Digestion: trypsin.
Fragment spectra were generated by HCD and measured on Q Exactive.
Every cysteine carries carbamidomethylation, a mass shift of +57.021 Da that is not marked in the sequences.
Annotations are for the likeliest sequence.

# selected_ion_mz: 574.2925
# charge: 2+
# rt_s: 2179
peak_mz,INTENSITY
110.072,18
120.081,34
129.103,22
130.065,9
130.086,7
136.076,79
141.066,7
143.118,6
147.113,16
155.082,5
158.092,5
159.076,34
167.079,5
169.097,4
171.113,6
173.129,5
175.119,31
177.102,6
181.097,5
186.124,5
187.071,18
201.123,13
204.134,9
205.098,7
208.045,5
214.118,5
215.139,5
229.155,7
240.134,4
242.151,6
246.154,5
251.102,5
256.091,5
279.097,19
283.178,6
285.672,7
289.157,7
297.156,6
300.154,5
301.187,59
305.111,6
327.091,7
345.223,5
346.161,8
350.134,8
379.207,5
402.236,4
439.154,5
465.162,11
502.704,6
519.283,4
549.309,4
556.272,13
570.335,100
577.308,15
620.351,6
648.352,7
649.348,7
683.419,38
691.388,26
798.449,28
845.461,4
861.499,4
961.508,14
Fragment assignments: [(570.34, "y5"), (136.08, "immonium Y"), (683.42, "y6"), (159.08, "a2"), (175.12, "y1"), (798.45, "y7"), (279.10, "int(YD)"), (187.07, "b2"), (961.51, "y8"), (465.16, "b4"), (350.13, "b3"), (285.67, "y5^2"), (171.11, "int(AV)"), (143.12, "int(AV-CO)"), (297.16, "int(PQA)"), (158.09, "y1-NH3"), (251.10, "int(YD-CO)"), (345.22, "y3")]
Sequence: N[+0.9840]AYDLPQAVR
Probability: 98%
Also possible: n/a
Molecular formula: C50H78N14O17
Theoretical neutral mass: 1146.5669 Da
Backbone bonds with an ion: 6 of 9